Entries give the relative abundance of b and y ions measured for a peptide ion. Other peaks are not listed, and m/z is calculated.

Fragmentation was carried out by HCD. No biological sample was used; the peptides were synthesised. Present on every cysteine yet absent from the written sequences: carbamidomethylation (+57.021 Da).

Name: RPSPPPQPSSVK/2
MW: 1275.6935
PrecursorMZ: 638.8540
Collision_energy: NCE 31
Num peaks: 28
147.113 22 y1
246.181 14 y2
254.161 16 b2
316.679 3 b6 2+
323.182 6 y6 2+
333.213 12 y3
341.193 9 b3
380.709 11 b7 2+
420.235 4 y8 2+
420.245 4 y4
429.235 4 b8 2+
438.246 4 b4
468.761 2 y9 2+
472.751 5 b9 2+
516.267 4 b10 2+
517.298 50 y5
535.299 3 b5
565.801 2 b11 2+
632.352 1 b6
742.409 6 y7
760.410 100 b7
839.462 6 y8
936.515 15 y9
944.495 10 b9
1023.547 5 y10
1031.527 20 b10
1120.600 11 y11
1130.595 23 b11

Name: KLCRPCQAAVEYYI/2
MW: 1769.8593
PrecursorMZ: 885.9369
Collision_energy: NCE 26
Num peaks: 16
295.165 22 y2
458.229 4 y3
507.752 4 b8 2+
543.271 15 b9 2+
558.318 4 b4
587.271 4 y4
592.805 27 b10 2+
657.326 78 b11 2+
738.858 100 b12 2+
820.390 63 b13 2+
943.460 4 b7
1014.497 4 b8
1085.534 8 b9
1184.603 16 b10
1313.645 12 b11
1476.709 4 b12

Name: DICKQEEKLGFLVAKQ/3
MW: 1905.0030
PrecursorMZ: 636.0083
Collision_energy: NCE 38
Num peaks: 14
147.076 100 y1
229.118 37 b2
275.171 40 y2
346.208 21 y3
353.218 6 y6 2+
389.149 23 b3
445.277 6 y4
517.244 7 b4
572.787 10 b9 2+
645.302 18 b5
674.832 7 b11 2+
762.451 13 y7
774.345 19 b6
903.388 16 b7

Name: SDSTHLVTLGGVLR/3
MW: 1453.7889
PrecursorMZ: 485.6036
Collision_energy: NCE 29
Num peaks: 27
175.119 7 y1
194.139 2 y3 2+
203.066 8 b2
222.650 1 y4 2+
288.203 10 y2
307.703 3 y6 2+
321.148 1 b6 2+
370.682 1 b7 2+
387.271 5 y3
421.206 4 b8 2+
444.293 19 y4
477.748 1 b9 2+
501.314 100 y5
528.205 5 b5
532.832 4 y10 2+
583.356 1 y11 2+
614.398 20 y6
626.872 6 y12 2+
641.289 13 b6
684.386 2 y13 2+
715.446 16 y7
740.357 12 b7
814.515 6 y8
841.405 15 b8
927.599 3 y9
954.489 1 b9
1068.532 1 b11

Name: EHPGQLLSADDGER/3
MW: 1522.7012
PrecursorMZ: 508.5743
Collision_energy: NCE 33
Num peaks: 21
175.119 8 y1
267.109 14 b2
275.124 3 b5 2+
296.122 1 y5 2+
304.162 1 y2
331.666 4 b6 2+
361.183 33 y3
364.162 1 b3
375.157 1 y7 2+
388.208 3 b7 2+
421.183 1 b4
431.725 2 b8 2+
476.210 25 y4
549.242 32 b5
591.237 40 y5
629.307 1 y12 2+
662.326 53 b6
749.306 100 y7
775.410 8 b7
862.390 11 y8
975.474 1 y9

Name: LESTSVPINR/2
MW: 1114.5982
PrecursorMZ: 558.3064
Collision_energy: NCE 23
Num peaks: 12
175.119 10 y1
243.134 73 b2
330.166 12 b3
431.214 6 b4
499.299 100 y4
501.764 4 y9 2+
518.246 5 b5
598.367 16 y5
617.314 11 b6
685.399 21 y6
786.447 15 y7
873.479 70 y8

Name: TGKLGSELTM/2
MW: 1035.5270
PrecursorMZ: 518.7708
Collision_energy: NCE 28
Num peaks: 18
150.058 67 y1
159.076 5 b2
251.106 100 y2
287.171 9 b3
337.179 4 b7 2+
364.190 4 y3
393.721 15 b8 2+
400.255 12 b4
444.245 35 b9 2+
457.277 7 b5
544.309 5 b6
580.265 1 y5
673.352 32 b7
750.370 4 y7
786.436 74 b8
878.465 4 y8
887.483 30 b9
935.487 4 y9

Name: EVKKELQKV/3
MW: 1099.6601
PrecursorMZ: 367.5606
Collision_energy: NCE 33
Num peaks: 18
118.086 86 y1
229.118 5 b2
243.158 6 b4 2+
244.166 5 y4 2+
246.181 100 y2
357.213 81 b3
364.221 21 b6 2+
372.734 8 y6 2+
374.240 25 y3
436.782 40 y7 2+
485.308 55 b4
486.316 34 y8 2+
487.324 34 y4
492.298 95 b8 2+
616.366 21 y5
727.435 12 b6
744.461 30 y6
855.493 7 b7

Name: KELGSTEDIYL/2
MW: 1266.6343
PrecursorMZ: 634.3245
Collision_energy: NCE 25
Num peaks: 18
132.102 13 y1
258.145 5 b2
295.165 53 y2
371.229 2 b3
408.249 1 y3
428.250 1 b4
430.703 7 b8 2+
487.245 5 b9 2+
515.282 2 b5
523.276 1 y4
568.777 4 b10 2+
616.330 4 b6
745.373 3 b7
860.400 27 b8
973.484 100 b9
1010.504 1 y9
1136.547 25 b10
1139.547 1 y10

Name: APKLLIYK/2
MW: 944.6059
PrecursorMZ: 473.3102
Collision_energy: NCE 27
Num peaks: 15
147.113 14 y1
169.097 10 b2
297.192 4 b3
310.176 15 y2
389.265 18 y6 2+
410.276 4 b4
423.260 5 y3
437.792 100 y7 2+
523.360 7 b5
536.344 9 y4
636.444 14 b6
649.428 22 y5
777.523 28 y6
799.508 9 b7
874.576 7 y7

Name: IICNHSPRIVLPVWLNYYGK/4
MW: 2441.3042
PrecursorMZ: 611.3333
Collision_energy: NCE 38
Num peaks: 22
147.113 23 y1
204.134 31 y2
227.175 14 b2
367.198 44 y3
387.206 8 b3
489.751 27 b8 2+
530.261 20 y4
546.293 37 b9 2+
570.298 2 y9 2+
573.331 3 y14 3+
595.827 83 b10 2+
644.304 38 y5
652.369 100 b11 2+
700.895 24 b12 2+
725.340 7 b6
750.429 22 b13 2+
757.388 30 y6
943.467 17 y7
1108.575 3 y18 2+
1190.646 6 b10
1303.730 8 b11
1499.852 3 b13

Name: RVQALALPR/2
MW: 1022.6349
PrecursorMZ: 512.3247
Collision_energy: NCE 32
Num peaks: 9
175.119 100 y1
272.172 17 y2
569.377 10 y5
639.394 34 b6
640.414 20 y6
752.478 72 b7
768.473 21 y7
849.531 11 b8
867.541 42 y8

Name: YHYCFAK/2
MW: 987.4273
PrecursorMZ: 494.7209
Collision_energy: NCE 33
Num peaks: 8
147.113 68 y1
218.150 21 y2
301.130 73 b2
365.218 14 y3
413.189 100 y6 2+
525.249 16 y4
688.312 74 y5
825.371 17 y6

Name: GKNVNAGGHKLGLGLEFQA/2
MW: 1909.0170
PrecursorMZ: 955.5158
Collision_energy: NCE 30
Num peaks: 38
186.124 100 b2
218.114 62 y2
300.167 62 b3
365.182 50 y3
399.235 61 b4
494.225 7 y4
513.278 20 b5
584.315 23 b6
607.309 4 y5
623.854 14 b13 2+
641.337 9 b7
652.365 7 b14 2+
664.330 11 y6
698.358 13 b8
708.907 32 b15 2+
756.402 11 y15 2+
773.428 89 b16 2+
777.414 6 y7
805.936 5 y16 2+
834.436 15 y8
835.417 48 b9
846.963 74 b17 2+
862.958 14 y17 2+
910.992 75 b18 2+
947.520 99 y9
963.512 45 b10
1075.615 23 y10
1076.596 38 b11
1133.617 13 b12
1212.674 10 y11
1246.702 41 b13
1269.695 8 y12
1303.723 7 b14
1326.716 30 y13
1397.754 20 y14
1416.807 19 b15
1511.797 26 y15
1545.850 17 b16